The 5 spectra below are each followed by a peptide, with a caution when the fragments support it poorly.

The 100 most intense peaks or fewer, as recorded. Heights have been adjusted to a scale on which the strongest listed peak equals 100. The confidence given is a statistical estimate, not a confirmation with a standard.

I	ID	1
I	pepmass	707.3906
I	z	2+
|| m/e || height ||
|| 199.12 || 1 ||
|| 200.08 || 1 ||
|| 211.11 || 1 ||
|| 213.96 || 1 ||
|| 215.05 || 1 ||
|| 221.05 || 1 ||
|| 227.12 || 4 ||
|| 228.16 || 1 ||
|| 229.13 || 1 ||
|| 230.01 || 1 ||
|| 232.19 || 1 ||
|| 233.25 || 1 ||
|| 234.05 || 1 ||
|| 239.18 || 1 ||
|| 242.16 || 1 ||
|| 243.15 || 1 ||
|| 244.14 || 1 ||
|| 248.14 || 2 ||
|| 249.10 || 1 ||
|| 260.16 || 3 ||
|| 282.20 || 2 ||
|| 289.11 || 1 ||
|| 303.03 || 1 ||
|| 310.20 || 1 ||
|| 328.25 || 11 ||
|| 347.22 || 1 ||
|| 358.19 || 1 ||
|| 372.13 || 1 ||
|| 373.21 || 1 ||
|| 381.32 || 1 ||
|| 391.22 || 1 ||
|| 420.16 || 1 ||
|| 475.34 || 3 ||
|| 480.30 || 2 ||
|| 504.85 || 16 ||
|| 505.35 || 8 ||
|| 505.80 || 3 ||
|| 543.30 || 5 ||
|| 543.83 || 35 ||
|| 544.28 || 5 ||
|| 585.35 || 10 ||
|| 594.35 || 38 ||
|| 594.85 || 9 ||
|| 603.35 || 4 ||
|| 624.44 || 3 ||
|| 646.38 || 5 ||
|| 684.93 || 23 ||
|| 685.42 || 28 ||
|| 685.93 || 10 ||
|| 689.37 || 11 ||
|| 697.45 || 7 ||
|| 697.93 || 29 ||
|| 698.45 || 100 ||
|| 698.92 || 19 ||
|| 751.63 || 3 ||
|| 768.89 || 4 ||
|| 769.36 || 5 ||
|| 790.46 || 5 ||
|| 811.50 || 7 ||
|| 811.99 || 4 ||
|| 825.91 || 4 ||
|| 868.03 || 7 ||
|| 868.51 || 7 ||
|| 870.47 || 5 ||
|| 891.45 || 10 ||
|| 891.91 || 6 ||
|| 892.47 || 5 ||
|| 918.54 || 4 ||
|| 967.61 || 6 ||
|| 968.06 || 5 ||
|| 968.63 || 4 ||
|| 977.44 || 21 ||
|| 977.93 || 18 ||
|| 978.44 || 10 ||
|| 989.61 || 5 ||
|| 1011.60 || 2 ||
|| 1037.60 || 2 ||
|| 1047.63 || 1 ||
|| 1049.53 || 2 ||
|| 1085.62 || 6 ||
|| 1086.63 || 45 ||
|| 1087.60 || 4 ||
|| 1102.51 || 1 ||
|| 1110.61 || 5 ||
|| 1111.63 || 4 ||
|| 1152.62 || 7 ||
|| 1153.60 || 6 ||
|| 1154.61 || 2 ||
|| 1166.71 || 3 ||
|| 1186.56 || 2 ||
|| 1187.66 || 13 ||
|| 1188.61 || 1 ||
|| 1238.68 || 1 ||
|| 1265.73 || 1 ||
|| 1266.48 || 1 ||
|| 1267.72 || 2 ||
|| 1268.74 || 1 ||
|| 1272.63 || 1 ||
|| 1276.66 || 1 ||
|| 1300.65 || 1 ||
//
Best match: LLTPAQ[+0.9840]WQQVTK
Confidence: 0.35
Other candidates: LLTPAQWQ[+0.9840]QVTK, probability 0.05
The doubt is over which residue is modified.
What each peak is, assuming the first:
698.45,precursor-H2O(2+)
1086.63,y9
594.35,y10(2+)
543.83,y9(2+)
1187.66,y10
328.25,b3
585.35,y5-H2O or y10-H2O(2+)
811.50,b7
989.61,y8
227.12,b2
1087.60,y9 13C
603.35,y5
918.54,y7
475.34,y4
1166.71,b10
1267.72,b11
1188.61,y10 13C
1268.74,b11 13C

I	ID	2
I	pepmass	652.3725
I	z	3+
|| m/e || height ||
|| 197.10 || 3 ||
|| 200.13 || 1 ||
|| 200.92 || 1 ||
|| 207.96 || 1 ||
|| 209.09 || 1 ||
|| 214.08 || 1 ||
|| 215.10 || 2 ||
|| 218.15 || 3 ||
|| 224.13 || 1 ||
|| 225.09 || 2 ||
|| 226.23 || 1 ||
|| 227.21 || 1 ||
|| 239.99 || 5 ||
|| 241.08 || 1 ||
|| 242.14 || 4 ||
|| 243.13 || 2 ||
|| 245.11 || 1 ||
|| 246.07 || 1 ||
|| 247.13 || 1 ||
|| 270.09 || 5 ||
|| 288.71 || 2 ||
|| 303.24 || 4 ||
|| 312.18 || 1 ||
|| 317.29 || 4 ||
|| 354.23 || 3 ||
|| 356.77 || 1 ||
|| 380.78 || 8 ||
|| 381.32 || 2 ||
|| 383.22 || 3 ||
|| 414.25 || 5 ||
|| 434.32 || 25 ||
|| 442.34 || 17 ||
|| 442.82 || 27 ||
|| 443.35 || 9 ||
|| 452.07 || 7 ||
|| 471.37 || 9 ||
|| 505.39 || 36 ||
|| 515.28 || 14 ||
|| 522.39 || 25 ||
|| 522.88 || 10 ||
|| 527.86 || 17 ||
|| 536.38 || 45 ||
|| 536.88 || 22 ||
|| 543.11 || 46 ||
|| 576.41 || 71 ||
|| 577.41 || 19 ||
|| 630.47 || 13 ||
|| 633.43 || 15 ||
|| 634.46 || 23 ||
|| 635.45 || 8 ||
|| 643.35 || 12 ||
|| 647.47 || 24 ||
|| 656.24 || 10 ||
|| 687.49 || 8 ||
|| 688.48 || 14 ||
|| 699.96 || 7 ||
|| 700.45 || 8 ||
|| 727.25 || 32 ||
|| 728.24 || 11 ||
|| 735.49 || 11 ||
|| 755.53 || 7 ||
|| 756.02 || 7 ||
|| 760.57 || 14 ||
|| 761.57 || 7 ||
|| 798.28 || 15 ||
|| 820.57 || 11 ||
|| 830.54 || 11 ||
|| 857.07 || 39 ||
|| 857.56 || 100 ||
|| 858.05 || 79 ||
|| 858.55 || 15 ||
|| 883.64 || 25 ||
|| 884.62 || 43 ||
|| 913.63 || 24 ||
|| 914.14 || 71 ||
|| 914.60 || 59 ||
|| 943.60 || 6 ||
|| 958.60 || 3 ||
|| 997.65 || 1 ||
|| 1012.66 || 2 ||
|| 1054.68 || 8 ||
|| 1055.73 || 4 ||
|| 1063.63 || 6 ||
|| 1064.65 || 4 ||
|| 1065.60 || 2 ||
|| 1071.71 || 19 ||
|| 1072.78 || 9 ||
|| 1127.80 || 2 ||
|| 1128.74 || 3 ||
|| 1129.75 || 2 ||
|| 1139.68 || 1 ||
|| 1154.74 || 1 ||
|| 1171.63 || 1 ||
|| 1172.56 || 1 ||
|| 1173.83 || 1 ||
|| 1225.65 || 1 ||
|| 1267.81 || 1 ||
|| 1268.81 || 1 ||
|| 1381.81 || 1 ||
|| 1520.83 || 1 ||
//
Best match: KISNIRDMLPVLEQ[+0.9840]VAK
Confidence: 0.95
Monoisotopic mass: 1954.0921 Da | Matched intensity: 38% | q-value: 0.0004
What each peak is:
857.56,y15(2+)
914.14,y16(2+)
543.11,y14(3+)
536.38,b9(2+)
884.62,y8
505.39,y13(3+)
442.82,y8(2+)
634.46,b11(2+)
1071.71,b9
688.48,y6
1072.78,b9 13C
1054.68,b9-NH3
700.45,y12(2+)
755.53,b13(2+)
414.25,b7(2+)
1055.73,b9-NH3 13C
317.29,y3
242.14,b2
218.15,y2
1128.74,y10
958.60,b8
1129.75,y10 13C
997.65,y9
1267.81,b11

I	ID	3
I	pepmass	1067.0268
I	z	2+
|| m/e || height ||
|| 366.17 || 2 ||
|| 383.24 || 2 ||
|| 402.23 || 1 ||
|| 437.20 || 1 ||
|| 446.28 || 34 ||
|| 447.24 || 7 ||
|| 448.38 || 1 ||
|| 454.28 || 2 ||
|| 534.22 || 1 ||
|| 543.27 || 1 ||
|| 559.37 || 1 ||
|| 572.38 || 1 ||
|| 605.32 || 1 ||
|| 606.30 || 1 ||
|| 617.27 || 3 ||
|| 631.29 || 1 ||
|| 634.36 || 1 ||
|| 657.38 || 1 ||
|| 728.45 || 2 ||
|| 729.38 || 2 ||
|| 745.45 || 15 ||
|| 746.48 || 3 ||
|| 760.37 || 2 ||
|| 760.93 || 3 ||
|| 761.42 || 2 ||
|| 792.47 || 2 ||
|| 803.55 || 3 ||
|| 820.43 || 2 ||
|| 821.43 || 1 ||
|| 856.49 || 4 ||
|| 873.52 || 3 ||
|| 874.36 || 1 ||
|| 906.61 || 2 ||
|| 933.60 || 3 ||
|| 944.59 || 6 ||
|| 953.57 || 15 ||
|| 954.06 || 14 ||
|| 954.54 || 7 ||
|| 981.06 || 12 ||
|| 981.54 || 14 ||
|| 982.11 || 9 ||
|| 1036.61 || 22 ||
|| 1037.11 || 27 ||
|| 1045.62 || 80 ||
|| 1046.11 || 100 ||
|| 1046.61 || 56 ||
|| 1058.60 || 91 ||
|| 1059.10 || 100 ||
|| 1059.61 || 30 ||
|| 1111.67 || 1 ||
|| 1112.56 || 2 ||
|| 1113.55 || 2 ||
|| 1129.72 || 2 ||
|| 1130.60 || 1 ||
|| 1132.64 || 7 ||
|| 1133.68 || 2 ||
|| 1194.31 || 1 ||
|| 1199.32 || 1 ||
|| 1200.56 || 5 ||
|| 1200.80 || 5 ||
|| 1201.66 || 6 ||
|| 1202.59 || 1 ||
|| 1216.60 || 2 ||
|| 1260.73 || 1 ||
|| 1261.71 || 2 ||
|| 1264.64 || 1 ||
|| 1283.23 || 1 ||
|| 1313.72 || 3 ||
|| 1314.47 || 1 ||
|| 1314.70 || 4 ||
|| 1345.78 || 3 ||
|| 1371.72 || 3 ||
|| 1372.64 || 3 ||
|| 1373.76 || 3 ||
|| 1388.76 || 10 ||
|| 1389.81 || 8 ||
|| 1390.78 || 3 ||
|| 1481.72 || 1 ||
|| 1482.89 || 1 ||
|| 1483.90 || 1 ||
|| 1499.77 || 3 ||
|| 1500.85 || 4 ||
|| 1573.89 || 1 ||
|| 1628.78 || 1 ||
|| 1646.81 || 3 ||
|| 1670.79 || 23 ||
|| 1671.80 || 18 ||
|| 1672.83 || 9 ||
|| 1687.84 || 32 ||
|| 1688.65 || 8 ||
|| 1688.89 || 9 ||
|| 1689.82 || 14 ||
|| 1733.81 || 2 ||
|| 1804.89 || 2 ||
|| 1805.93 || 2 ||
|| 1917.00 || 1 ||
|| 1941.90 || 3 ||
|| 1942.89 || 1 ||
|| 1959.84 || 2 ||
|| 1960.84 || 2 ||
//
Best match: [+43.0058]-ERAAYWLAQGAQPSDTVAR
Confidence: 0.85
Monoisotopic mass: 2132.0399 Da | Matched intensity: 24% | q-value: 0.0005
What each peak is:
446.28,y4
1687.84,b15
1670.79,b15-NH3
1671.80,b15-NH3 13C
745.45,y7
981.06,y18(2+)
1388.76,b12
1688.65,b15 13C
1389.81,b12 13C
1132.64,b9
447.24,y4 13C
944.59,y9
1200.56,y12
856.49,y8-NH3
873.52,y8
933.60,b7
1313.72,y13
1499.77,y14
617.27,b5-NH3
1371.72,b12-NH3
1941.90,b18-NH3
803.55,b6-NH3
746.48,y7 13C
383.24,b3-NH3
454.28,b4-NH3
1133.68,b9 13C
874.36,y8 13C

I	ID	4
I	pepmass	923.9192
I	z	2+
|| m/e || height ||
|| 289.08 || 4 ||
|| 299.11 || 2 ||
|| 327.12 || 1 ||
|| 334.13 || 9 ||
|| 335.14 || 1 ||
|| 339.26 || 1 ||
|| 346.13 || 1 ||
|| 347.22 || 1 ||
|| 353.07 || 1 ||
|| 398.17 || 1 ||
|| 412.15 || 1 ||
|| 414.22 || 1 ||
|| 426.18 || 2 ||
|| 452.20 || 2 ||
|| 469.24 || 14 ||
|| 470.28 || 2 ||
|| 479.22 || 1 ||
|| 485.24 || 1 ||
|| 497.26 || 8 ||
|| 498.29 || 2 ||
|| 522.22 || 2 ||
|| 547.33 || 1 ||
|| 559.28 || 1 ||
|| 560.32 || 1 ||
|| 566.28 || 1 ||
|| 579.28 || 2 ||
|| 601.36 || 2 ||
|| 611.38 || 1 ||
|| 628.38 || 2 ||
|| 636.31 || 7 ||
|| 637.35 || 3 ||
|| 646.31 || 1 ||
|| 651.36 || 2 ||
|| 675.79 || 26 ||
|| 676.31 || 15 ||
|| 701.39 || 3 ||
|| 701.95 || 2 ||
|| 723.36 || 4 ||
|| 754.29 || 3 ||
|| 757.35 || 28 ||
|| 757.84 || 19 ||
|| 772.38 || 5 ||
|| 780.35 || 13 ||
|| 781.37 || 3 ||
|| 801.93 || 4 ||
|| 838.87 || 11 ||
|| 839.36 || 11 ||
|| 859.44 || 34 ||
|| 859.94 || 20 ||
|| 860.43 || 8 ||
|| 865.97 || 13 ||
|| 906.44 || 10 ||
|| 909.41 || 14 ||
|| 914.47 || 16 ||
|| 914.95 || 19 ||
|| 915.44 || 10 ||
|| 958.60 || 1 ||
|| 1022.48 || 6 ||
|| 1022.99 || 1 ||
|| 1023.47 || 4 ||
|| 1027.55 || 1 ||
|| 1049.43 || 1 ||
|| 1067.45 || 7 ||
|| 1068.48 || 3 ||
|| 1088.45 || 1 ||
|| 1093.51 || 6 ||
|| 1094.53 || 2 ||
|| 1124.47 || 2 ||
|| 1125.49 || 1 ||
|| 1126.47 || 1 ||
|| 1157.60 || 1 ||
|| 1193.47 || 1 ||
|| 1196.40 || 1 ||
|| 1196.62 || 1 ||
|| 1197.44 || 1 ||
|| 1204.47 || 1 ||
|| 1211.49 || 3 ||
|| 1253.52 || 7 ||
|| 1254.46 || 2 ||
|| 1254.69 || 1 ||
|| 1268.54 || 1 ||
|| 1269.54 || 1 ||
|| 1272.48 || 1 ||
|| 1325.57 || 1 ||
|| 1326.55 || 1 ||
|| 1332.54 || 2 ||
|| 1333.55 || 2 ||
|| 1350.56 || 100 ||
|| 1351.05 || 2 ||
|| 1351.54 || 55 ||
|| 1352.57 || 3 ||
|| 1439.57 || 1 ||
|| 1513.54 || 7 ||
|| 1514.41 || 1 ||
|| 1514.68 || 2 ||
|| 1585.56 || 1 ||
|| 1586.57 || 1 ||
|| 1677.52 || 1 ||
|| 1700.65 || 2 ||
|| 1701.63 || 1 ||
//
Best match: VAYYPGCALEGSGGPYDK
Confidence: 0.99
Monoisotopic mass: 1845.8244 Da | Matched intensity: 52% | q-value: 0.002
What each peak is:
1350.56,y14
757.35,y15(2+)
675.79,y14(2+)
914.95,precursor-H2O(2+)
469.24,a4
909.41,y9
780.35,y8
839.36,y16(2+)
334.13,b3
497.26,b4
1067.45,b10
636.31,y6
1253.52,y13
1513.54,y15
1093.51,y11
1022.48,y10
723.36,y7
781.37,y8 13C
637.35,y6 13C
1211.49,b12
1068.48,b10 13C
754.29,b7
522.22,y4
1094.53,y11 13C
579.28,y5
1124.47,b11
498.29,b4 13C
1254.46,y13 13C
1514.41,y15 13C
1125.49,b11 13C

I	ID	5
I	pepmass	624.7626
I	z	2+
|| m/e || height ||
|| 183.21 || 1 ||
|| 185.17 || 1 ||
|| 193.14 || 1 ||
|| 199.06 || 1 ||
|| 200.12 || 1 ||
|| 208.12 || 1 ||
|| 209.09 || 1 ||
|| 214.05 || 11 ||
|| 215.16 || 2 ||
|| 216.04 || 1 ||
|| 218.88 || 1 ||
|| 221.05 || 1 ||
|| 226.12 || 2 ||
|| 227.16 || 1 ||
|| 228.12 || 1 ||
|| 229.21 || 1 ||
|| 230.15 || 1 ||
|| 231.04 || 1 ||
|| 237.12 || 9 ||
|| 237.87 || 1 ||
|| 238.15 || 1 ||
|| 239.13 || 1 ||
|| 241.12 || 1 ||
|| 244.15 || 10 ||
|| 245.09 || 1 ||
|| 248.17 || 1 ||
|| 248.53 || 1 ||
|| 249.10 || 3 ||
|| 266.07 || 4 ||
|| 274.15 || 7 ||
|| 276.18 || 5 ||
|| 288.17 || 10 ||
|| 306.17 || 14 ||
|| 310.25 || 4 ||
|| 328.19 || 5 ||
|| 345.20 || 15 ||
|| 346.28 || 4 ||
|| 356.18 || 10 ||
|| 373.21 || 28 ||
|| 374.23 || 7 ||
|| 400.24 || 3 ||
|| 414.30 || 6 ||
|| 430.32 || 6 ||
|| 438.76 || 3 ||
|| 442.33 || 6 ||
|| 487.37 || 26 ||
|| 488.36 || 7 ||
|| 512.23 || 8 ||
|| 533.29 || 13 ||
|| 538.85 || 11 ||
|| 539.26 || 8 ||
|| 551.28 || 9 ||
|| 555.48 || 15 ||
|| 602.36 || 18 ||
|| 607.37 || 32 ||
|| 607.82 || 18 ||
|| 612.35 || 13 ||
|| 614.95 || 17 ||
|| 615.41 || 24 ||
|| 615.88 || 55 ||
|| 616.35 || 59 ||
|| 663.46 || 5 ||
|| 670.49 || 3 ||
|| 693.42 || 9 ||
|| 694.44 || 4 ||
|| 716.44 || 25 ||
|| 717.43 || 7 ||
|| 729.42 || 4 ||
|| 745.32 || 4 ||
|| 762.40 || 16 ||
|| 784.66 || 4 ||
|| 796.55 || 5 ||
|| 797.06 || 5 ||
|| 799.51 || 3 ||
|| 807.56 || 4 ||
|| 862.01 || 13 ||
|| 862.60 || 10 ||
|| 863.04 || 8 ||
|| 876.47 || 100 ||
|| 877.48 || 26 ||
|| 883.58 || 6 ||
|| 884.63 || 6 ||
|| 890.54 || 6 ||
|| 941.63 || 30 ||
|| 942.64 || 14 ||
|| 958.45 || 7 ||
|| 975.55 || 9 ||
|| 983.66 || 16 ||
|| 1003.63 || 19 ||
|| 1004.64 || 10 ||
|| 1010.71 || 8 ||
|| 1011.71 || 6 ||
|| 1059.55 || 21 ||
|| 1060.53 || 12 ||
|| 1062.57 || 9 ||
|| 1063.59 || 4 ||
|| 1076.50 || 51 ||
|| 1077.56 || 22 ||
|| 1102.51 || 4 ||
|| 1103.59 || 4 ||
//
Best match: WWC[+57.0215]NDGRTPG
Confidence: 0.99
Monoisotopic mass: 1247.5142 Da | Matched intensity: 50% | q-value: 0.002
What each peak is:
876.47,y8
615.88,precursor-H2O(2+)
1076.50,b8
373.21,b2
877.48,y8 13C
487.37,y5
716.44,y7
1077.56,b8 13C
1059.55,b8-NH3
602.36,y6
762.40,b5
345.20,a2
533.29,b3
1060.53,b8-NH3 13C
538.85,b8(2+)
244.15,y5(2+)
975.55,b7
1062.57,y9
717.43,y7 13C
374.23,b2 13C
274.15,y3
958.45,b7-NH3
488.36,y5 13C
430.32,y4
745.32,b5-NH3
1063.59,y9 13C
438.76,y8(2+)

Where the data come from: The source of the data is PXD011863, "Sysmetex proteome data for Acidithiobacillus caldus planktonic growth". Sample: Acidithiobacillus caldus. Enzyme used for proteolysis: trypsin. The instrument used was LTQ Orbitrap Elite. MS2 resolution: low (0.5 m/z tolerance).